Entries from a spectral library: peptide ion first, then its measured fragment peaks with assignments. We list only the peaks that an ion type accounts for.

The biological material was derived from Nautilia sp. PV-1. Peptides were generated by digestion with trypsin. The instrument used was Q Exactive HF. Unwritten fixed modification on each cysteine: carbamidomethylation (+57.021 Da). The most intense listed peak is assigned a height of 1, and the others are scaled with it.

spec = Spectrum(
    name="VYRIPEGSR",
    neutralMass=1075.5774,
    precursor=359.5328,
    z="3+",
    mz=[136.076,158.092,175.119,273.137,319.172,407.729,419.239,448.216,480.256,489.261,545.268,658.351],
    intensity=[0.857,0.131,1.000,0.108,0.165,0.192,0.083,0.042,0.052,0.999,0.212,0.107],
    ann=["imm. Y","y1-17","y1","y5(2+)","y3","y7(2+)","b3","y4","y8-18(2+)","y8(2+)","y5","y6"]
)
ID confidence: 99%

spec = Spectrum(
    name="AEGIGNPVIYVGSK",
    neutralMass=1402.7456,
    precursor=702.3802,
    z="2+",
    mz=[102.055,129.102,136.075,143.118,147.112,169.133,171.112,172.071,173.092,187.071,197.128,201.086,228.134,234.144,240.097,258.108,291.165,310.211,311.170,343.197,368.192,371.191,390.234,431.754,473.275,524.246,525.230,535.286,542.256,553.296,572.342,629.364,666.380,765.449,844.484,862.501,976.542,1015.552,1033.564,1146.652,1203.667],
    intensity=[0.028,0.049,0.029,0.266,0.023,0.065,0.082,0.021,0.264,0.022,0.073,0.448,0.047,0.048,0.020,0.601,0.222,0.102,0.046,0.257,0.069,0.027,0.187,0.094,0.120,0.028,0.080,0.018,0.029,0.407,0.086,0.018,0.256,0.087,0.020,1.000,0.188,0.017,0.647,0.018,0.151],
    ann=["imm. E","y1-18","imm. Y","internal GI-28","y1","internal PV-28","internal GI","internal GN","a2","internal EG","internal PV","b2","internal GIG","y2","b3-18","b3","y3","internal PVI","internal NPV","a4","internal GNPV","b4","y4","y8(2+)","internal PVIY","b6-18","b6-17","y5-18","b6","y5","internal PVIYV","internal PVIYVG","y6","y7","y8-18","y8","y9","y10-18","y10","y11","y12"]
)
ID confidence: 99%